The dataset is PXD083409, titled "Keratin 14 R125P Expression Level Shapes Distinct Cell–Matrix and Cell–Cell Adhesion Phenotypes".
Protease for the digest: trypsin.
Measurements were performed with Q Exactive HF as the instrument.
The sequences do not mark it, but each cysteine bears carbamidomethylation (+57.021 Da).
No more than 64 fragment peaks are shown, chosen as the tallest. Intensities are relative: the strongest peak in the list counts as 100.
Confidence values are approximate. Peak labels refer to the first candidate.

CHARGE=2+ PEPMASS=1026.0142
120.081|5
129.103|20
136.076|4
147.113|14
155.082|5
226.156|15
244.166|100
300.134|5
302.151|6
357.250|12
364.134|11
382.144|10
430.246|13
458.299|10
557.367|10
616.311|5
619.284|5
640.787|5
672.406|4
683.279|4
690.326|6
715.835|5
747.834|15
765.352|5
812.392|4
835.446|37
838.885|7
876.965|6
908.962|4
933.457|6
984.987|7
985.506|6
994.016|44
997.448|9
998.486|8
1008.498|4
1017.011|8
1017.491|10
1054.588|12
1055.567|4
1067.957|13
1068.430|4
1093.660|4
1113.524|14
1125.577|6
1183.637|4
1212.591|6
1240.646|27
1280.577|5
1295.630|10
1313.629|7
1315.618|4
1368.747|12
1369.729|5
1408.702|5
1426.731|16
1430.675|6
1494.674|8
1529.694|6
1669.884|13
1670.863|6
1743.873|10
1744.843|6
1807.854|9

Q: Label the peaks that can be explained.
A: 244.166: y(2); 994.016: prec-CH4SO²⁺; 835.446: y(16)²⁺; 1240.646: y(12); 129.103: y(1)-H2O; 226.156: y(2)-H2O; 747.834: b(14)²⁺; 147.113: y(1); 1669.884: y(16); 430.246: internal-PGFK; 1368.747: y(13); 357.250: y(3); 1054.588: y(10); 364.134: b(3)-H2O; 1743.873: b(17)-CH4SO; 382.144: b(3); 557.367: y(5); 1017.491: prec-NH3²⁺; 458.299: y(4); 997.448: b(9); 1807.854: b(17); 1017.011: prec-H2O²⁺; 1494.674: b(14); 838.885: b(16)-H2O²⁺; 302.151: internal-PGF; 876.965: y(17)-CH4SO²⁺; 690.326: b(13)²⁺; 155.082: internal-PG; 120.081: immonium F; 640.787: b(12)²⁺; 616.311: internal-PGFKGE; 1280.577: b(12); 908.962: y(17)²⁺

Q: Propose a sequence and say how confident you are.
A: FSM(ox)PGFKGEGPEVDVTLPK
Confidence: confident

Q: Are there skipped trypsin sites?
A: Yes; the enzyme missed 1, after K7.

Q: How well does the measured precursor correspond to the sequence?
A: That is an error of +2.8 ppm, since the calculated m/z is 1026.0113.

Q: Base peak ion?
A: That peak, m/z 244.166, is y(2): the last 2 residues (PK), charge 1+.